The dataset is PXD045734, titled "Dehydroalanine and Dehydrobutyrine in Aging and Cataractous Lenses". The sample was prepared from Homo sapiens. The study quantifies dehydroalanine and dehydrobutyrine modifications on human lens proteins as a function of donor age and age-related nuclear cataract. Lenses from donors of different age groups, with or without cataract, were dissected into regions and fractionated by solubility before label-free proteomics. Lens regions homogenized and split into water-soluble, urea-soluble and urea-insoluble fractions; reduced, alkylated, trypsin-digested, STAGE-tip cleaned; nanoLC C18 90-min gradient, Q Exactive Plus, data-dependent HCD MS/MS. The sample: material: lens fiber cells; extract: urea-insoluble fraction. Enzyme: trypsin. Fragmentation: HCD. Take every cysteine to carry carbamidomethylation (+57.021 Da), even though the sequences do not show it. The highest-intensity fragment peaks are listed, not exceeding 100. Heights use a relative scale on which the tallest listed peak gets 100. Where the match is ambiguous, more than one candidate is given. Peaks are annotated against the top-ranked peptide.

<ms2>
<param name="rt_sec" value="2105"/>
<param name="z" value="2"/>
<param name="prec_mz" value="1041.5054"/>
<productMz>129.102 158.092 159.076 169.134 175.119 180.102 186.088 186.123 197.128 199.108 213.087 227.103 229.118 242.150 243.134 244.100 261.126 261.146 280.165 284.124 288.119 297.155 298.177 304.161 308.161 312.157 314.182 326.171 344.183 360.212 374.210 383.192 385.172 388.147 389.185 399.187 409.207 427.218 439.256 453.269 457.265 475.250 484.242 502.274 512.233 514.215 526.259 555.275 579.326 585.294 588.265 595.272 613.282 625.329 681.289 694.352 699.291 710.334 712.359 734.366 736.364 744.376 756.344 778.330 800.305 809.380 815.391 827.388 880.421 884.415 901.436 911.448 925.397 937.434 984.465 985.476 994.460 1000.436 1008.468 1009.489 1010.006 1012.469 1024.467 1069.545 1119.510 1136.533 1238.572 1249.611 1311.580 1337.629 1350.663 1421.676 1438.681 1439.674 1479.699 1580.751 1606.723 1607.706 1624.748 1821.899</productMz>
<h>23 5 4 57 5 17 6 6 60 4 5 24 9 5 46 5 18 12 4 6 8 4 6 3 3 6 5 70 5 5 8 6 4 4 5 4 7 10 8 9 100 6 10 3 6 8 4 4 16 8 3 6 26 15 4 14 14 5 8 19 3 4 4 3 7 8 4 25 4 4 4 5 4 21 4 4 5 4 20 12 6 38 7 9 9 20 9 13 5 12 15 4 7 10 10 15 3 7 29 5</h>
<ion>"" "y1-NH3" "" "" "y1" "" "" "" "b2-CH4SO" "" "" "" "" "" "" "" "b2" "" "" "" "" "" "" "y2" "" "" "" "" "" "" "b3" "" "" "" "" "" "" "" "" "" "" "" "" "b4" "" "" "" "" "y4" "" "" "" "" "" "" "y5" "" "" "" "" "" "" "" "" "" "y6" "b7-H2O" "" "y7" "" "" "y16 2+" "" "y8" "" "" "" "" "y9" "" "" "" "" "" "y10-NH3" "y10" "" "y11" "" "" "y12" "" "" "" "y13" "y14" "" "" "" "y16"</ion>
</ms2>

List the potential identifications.
LM[Oxidation]LQTETIQAGADDFKER - 90%